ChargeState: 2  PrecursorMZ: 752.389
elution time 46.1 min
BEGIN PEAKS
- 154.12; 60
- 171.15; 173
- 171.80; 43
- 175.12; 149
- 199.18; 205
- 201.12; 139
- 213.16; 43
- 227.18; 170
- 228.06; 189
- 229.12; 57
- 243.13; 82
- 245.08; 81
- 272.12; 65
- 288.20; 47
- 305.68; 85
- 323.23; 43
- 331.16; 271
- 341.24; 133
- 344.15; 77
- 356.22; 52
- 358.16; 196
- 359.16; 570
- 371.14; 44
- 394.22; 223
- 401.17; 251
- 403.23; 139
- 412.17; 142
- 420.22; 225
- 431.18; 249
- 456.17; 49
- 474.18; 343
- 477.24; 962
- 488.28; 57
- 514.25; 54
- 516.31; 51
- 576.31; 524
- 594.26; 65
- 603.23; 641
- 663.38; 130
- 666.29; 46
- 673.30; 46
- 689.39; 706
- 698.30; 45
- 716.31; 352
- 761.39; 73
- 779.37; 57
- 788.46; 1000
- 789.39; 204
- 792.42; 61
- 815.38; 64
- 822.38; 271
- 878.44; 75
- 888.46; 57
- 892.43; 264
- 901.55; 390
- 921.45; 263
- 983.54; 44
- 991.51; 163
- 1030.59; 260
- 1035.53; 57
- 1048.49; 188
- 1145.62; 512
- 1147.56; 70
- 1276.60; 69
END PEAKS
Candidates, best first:
#1 [Carbamyl]-SDIDEIVLVGGSTR, highly likely
PTMs: carbamylation on the N-terminus; Intensity explained: 64%; Backbone bonds with an ion: 9 of 13; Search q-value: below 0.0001; Source protein: Endoplasmic reticulum chaperone BiP (Hspa5, P20029); Residues: 355-368; Organism: Mus musculus
Fragment matches: 175.12 y1, 201.12 DI-CO internal, 213.16 IV internal, 228.06 b2-H2O, 229.12 DI internal, 243.13 EI internal, 245.08 DE internal, 331.16 a3, 344.15 DID internal, 358.16 IDE internal, 359.16 b3, 420.22 y4, 456.17 b4-H2O, 474.18 b4, 477.24 y5, 576.31 y6, 603.23 b5, 689.39 y7, 698.30 b6-H2O, 716.31 b6, 788.46 y8, 815.38 b7, 901.55 y9, 1030.59 y10, 1145.62 y11

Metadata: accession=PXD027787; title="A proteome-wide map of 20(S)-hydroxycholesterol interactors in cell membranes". Material from Mus musculus was analysed. Conditions of this sample: strain: NIH3T3; material: cell lysate; extract: biotinylated 20(S)-hydroxycholesterol probe pulldown. Digestion enzyme: trypsin. Which fragmentation method? HCD.